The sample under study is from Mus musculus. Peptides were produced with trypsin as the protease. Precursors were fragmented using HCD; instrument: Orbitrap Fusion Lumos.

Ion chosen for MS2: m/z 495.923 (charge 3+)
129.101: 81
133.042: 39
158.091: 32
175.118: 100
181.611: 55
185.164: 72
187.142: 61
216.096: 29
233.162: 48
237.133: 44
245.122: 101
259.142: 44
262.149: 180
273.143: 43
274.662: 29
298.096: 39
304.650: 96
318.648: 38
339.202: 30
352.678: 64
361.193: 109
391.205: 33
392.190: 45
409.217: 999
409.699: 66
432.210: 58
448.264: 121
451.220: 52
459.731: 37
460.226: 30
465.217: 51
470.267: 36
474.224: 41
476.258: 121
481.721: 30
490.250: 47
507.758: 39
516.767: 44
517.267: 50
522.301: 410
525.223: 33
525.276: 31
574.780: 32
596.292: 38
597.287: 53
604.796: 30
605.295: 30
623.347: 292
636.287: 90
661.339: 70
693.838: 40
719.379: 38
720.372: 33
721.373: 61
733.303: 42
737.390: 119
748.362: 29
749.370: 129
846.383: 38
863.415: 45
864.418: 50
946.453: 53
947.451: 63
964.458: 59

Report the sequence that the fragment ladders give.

The precursor has m/z 495.923 and charge 3+, which gives a neutral mass of 1484.747 Da.

y ions: C-terminus first, starting mass water plus a proton (19.018):
y1 175.118: +156.100 = R
y2 262.149: +87.031 = S
y3 409.217: +147.068 = F
y4 522.301: +113.084 = L/I
y5 623.347: +101.046 = T
y6 737.390: +114.043 = N
Step from the final y ion to the whole peptide (MH+): 748.36 = residues left unassigned

b ladder as read from the N-terminus, with a proton (1.007) as the base:
b 339.202: +338.195 = residues left unassigned
b 476.258: +137.056 = H
b 636.287: +160.029 = C(+57.02)
b 749.370: +113.083 = L/I
b 863.415: +114.045 = N
b 964.458: +101.043 = T

What the steps support is [338.195 Da]HC[Carbamidomethyl]LNTLFSR; they leave the rest open. Read L as L or I.

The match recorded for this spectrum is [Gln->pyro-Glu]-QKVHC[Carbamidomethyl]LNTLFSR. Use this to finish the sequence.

Gap 338.195 -> [Gln->pyro-Glu]-QKV (338.195)
Peptide mass: 1484.756 Da (calculated).

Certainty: almost certain
Peak assignments: 133.042 immonium C(cam), 158.091 y1-NH3, 175.118 y1, 216.096 internal-NT, 237.133 internal-VH, 245.122 y2-NH3, 262.149 y2, 298.096 internal-HC[Carbamidomethyl], 318.648 b5^2, 339.202 b3, 391.205 y3-H2O, 392.190 y3-NH3, 409.217 y3, 432.210 b7^2, 448.264 a4, 474.224 b8-NH3^2, 476.258 b4, 490.250 parent-NH3^3, 522.301 y4, 525.223 internal-HC[Carbamidomethyl]LN, 623.347 y5, 636.287 b5, 719.379 y6-H2O, 721.373 a6, 737.390 y6, 749.370 b6, 846.383 b7-NH3, 863.415 b7, 864.418 b7 isotope, 946.453 b8-H2O, 947.451 b8-H2O isotope, 964.458 b8